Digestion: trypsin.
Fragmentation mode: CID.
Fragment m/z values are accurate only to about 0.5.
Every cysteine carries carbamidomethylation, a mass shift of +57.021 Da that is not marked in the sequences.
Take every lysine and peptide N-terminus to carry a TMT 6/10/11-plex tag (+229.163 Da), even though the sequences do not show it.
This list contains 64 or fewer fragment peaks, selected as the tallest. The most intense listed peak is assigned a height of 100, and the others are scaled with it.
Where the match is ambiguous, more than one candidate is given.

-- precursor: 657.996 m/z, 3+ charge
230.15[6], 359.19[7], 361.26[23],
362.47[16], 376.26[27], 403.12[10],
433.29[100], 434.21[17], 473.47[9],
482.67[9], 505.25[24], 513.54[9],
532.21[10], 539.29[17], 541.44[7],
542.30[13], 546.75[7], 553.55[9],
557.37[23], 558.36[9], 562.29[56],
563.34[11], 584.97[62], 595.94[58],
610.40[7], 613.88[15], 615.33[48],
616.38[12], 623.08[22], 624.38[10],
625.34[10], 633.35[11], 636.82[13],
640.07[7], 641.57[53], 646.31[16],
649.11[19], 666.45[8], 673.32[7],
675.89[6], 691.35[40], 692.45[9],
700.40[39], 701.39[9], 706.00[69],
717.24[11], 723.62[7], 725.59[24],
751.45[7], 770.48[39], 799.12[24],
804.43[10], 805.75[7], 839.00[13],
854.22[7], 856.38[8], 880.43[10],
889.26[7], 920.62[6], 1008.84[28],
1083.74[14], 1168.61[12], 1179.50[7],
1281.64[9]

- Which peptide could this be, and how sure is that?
  MPVCYQCLEEGK
How sure: 99%

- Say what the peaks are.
  361.26 b1, 376.26 y1, 433.29 y2, 434.21 y2 13C, 482.67 y6 2+, 539.29 b3-H2O, 546.75 y7 2+, 557.37 b3, 558.36 b3 13C, 562.29 y3, 563.34 y3 13C, 584.97 b7 2+, 641.57 b8 2+, 673.32 y4-H2O, 691.35 y4, 692.45 y4 13C, 706.00 b9 2+, 717.24 b4, 770.48 b10 2+, 799.12 b11 2+, 804.43 y5, 880.43 b5, 1168.61 b7, 1281.64 b8